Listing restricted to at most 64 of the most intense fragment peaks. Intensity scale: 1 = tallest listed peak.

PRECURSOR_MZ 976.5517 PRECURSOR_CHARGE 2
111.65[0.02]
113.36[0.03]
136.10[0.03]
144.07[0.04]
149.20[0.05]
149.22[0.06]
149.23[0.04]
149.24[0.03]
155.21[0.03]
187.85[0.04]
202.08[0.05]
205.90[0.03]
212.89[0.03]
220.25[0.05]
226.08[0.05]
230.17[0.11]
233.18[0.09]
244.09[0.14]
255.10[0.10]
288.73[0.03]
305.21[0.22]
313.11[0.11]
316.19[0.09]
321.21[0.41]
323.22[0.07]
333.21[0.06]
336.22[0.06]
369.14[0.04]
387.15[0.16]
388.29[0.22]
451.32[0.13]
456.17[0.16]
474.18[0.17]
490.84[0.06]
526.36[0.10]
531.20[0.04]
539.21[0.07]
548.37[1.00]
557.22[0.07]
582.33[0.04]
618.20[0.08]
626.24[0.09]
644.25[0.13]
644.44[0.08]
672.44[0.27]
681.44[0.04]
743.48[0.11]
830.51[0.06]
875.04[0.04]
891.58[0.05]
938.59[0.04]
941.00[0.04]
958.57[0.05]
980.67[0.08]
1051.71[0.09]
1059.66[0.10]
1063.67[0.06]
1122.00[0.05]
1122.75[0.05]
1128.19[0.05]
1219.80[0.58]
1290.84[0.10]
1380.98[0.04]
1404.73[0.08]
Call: [+42.0106]-TENSTSAPAAK[+304.2071]PK[+304.2071]
ID confidence: near certain
Close rivals: nothing close
Modified residues: acetylation on the N-terminus, a TMTpro tag on K11 and a TMTpro tag on K13; Chemical formula: C72[13C]14H144N18[15N]4O28; Theoretical neutral mass: 1951.0872 Da; Precursor error: +0.9 ppm; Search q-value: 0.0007; Measured neutral mass: 1951.089 Da; Residues whose order the peaks leave open: E2-N3, T5-S6
Fragment matches:
b1 144.07
int(NS) 202.08
int(EN-H2O) 226.08
int(EN) 244.09
b2-H2O 255.10
intact tag 305.21
b3-H2O 369.14
b3 387.15
y1 451.32
b4-H2O 456.17
b4 474.18
y2 548.37
b5-H2O 557.22
b6-H2O 644.25
int(PAAK[+304.2071]) 672.44
y3 980.67
y4 1051.71
y5 1122.75
y6 1219.80
y7 1290.84
b11 1404.73

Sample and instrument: Sample from Mus musculus. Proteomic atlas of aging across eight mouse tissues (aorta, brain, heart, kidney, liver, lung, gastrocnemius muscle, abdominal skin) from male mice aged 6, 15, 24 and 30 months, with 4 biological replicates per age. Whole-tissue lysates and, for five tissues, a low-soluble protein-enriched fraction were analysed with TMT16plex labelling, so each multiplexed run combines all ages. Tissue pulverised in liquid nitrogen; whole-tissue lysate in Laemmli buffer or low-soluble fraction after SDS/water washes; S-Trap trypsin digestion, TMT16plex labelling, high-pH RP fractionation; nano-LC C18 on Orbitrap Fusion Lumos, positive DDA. The sample: strain: C57BL/6J; genotype: wild type; mixed in run: ages 6, 15, 24 and 30 months. The enzyme used for digestion was trypsin. The instrument used was Orbitrap Fusion Lumos.